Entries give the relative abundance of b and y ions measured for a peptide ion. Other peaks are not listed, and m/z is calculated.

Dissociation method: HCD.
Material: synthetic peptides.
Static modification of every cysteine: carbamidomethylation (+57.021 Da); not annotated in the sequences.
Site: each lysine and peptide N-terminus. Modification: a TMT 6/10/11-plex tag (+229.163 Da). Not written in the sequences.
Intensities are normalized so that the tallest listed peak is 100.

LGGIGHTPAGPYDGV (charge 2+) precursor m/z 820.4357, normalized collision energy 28
[
343.254, 6 b1
433.258, 14 b7 2+
517.303, 15 b9 2+
545.814, 17 b10 2+
550.251, 29 y5
570.381, 14 b4
594.340, 6 b11 2+
607.272, 31 y6
627.403, 10 b5
675.872, 25 b12 2+
733.385, 87 b13 2+
761.896, 21 b14 2+
764.462, 42 b6
775.362, 98 y8
865.509, 100 b7
876.410, 21 y9
1033.599, 25 b9
1090.621, 15 b10
]

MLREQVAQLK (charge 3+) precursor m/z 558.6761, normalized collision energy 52
[
315.702, 20 b3 2+
361.211, 100 b1
376.276, 92 y1
380.223, 15 b4 2+
444.252, 25 b5 2+
474.295, 62 b2
489.360, 40 y2
493.786, 7 b6 2+
529.305, 6 b7 2+
617.418, 13 y3
630.396, 4 b3
688.456, 16 y4
759.438, 27 b4
887.497, 9 b5
986.565, 4 b6
1057.603, 6 b7
]

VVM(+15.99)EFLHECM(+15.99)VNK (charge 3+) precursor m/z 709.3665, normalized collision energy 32
[
329.239, 24 b1
376.276, 49 y1
428.307, 14 b2
448.730, 5 y5 2+
490.319, 100 y2
513.252, 5 y6 2+
551.302, 67 b7 2+
575.342, 8 b3
581.781, 68 y7 2+
589.387, 65 y3
615.823, 69 b8 2+
638.323, 16 y8 2+
695.838, 44 b9 2+
704.385, 59 b4
711.857, 10 y9 2+
736.422, 25 y4
769.356, 19 b10 2+
818.890, 11 b11 2+
851.453, 57 b5
896.453, 59 y5
899.430, 5 y12 2+
964.538, 93 b6
1025.496, 47 y6
1101.596, 11 b7
1162.555, 13 y7
1230.639, 5 b8
]

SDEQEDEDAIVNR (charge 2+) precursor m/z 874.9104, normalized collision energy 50
[
175.119, 82 y1
289.162, 14 y2
317.202, 27 b1
388.230, 12 y3
432.229, 100 b2
501.314, 5 y4
561.272, 54 b3
572.352, 29 y5
687.378, 3 y6
689.330, 31 b4
816.421, 3 y7
818.373, 13 b5
933.400, 29 b6
1062.443, 4 b7
1177.469, 19 b8
]

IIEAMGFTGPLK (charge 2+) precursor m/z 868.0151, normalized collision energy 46
[
343.254, 100 b1
376.276, 46 y1
456.338, 40 b2
585.381, 66 b3
643.434, 20 y4
656.418, 32 b4
744.482, 8 y5
787.459, 10 b5
844.480, 13 b6
891.550, 1 y6
948.572, 3 y7
991.548, 3 b7
1150.649, 1 y9
]

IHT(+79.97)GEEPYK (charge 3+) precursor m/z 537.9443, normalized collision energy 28
[
240.660, 2 b2 2+
270.173, 9 y2 2+
318.700, 67 y3 2+
331.167, 4 b3 2+
343.254, 5 b1
359.678, 5 b4 2+
376.276, 41 y1
383.221, 4 y4 2+
424.199, 45 b5 2+
480.313, 20 b2
488.721, 68 b6 2+
537.247, 4 b7 2+
636.392, 100 y3
765.434, 13 y4
847.391, 7 b5
976.434, 13 b6
]

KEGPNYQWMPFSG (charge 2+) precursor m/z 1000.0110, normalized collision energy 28
[
310.140, 4 y3
407.193, 52 y4
538.233, 12 y5
574.329, 3 b6 2+
587.428, 4 b1
638.359, 43 b7 2+
716.471, 5 b2
731.398, 80 b8 2+
773.492, 2 b3
796.918, 100 b9 2+
845.445, 3 b10 2+
918.979, 8 b11 2+
962.495, 6 b12 2+
984.588, 2 b5
1147.651, 3 b6
1275.710, 7 b7
1461.789, 6 b8
1592.830, 11 b9
]

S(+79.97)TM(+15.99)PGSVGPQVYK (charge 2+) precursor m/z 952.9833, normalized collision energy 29
[
376.276, 63 y1
397.169, 32 b1
498.216, 8 b2
539.339, 63 y2
630.861, 15 y10 2+
638.407, 20 y3
645.252, 46 b3
766.466, 4 y4
799.326, 3 b5
863.519, 76 y5
920.540, 100 y6
985.426, 5 b7
1019.609, 20 y7
1042.448, 7 b8
1106.641, 10 y8
1163.662, 4 y9
1260.715, 72 y10
1366.628, 3 b11
1407.750, 3 y11
1508.798, 5 y12
1529.691, 2 b12
]

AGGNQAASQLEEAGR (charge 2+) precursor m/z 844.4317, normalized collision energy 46
[
175.119, 98 y1
232.140, 22 y2
301.207, 63 b1
303.178, 81 y3
358.229, 36 b2
415.250, 38 b3
432.220, 41 y4
529.293, 72 b4
561.263, 15 y5
657.352, 100 b5
674.347, 16 y6
728.389, 64 b6
799.426, 35 b7
802.405, 5 y7
886.458, 22 b8
889.437, 11 y8
960.474, 7 y9
1014.517, 17 b9
1031.512, 9 y10
1127.601, 3 b10
1159.570, 5 y11
1330.635, 5 y13
1387.656, 5 y14
]

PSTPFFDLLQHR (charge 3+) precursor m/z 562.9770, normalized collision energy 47
[
175.119, 42 y1
312.178, 17 y2
327.223, 1 b1
414.255, 40 b2
440.236, 20 y3
515.303, 100 b3
553.320, 20 y4
666.405, 20 y5
759.424, 13 b5
781.432, 12 y6
928.500, 5 y7
1021.519, 5 b7
1075.568, 1 y8
]